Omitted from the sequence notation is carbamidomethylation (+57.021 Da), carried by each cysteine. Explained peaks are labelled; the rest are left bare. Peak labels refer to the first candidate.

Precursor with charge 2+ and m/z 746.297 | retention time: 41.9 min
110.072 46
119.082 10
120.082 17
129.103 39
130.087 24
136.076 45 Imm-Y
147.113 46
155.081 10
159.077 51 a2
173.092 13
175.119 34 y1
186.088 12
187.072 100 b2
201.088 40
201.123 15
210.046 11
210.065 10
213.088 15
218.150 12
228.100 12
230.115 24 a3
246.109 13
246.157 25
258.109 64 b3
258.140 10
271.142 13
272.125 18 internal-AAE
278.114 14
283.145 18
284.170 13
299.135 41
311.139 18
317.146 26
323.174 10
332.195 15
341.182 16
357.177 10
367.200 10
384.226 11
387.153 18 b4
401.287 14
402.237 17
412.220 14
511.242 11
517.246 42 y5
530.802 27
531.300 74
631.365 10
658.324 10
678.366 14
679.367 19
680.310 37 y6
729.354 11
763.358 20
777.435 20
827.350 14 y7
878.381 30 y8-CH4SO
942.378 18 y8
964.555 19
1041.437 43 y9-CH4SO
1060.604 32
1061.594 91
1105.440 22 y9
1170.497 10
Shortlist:
1. DAAEYDM[Oxidation]YGNNGR (confident, 99%)
PTMs: oxidation on M7
Bonds covered: 8 of 12
Source protein: t-SNARE coiled-coil homology domain-containing protein (syx-7, O62236)
Measured neutral mass: 1490.579 Da
Order taken from the database: D1-A2, G9-G12

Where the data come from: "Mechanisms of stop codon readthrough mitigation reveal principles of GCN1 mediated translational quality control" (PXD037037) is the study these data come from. Species listed for the study: Caenorhabditis elegans and Homo sapiens. Proteins were digested with trypsin. Tandem mass spectra were obtained on Q Exactive HF by means of HCD fragmentation.